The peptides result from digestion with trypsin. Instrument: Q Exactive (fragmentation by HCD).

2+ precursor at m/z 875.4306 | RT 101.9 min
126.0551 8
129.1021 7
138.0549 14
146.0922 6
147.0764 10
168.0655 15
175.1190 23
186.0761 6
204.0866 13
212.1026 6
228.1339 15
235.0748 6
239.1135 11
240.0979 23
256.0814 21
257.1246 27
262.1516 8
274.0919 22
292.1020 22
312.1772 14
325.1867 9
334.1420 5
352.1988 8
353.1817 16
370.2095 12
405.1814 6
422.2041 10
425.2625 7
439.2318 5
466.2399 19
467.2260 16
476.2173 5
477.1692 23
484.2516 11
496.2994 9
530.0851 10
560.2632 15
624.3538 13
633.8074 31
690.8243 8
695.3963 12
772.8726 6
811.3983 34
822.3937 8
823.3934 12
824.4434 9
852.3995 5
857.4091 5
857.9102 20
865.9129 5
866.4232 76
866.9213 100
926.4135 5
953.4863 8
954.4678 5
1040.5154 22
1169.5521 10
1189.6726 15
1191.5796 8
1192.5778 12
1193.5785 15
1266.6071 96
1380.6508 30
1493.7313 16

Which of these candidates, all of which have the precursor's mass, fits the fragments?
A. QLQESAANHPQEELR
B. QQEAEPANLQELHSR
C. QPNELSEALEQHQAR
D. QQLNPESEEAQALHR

D. A count of matched b and y ions gives 5 for A, 5 for B, 2 for C and 20 for D.

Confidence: 99%
Peak identities: y1 (175.1190); internal NP (212.1026); internal LN (228.1339); b2-H2O (239.1135); b2-NH3 (240.0979); b2 (257.1246); y2 (312.1772); internal LNP (325.1867); b3-H2O (352.1988); b3-NH3 (353.1817); b3 (370.2095); y3 (425.2625); b4-H2O (466.2399); b4-NH3 (467.2260); b4 (484.2516); y4 (496.2994); y5 (624.3538); y11++ (633.8074); y12++ (690.8243); y6 (695.3963); y14++ (811.3983); y7 (824.4434); p-H2O++ (866.4232); p-NH3++ (866.9213); b8 (926.4135); y8 (953.4863); y9 (1040.5154); y10 (1169.5521); y11 (1266.6071); y12 (1380.6508); y13 (1493.7313)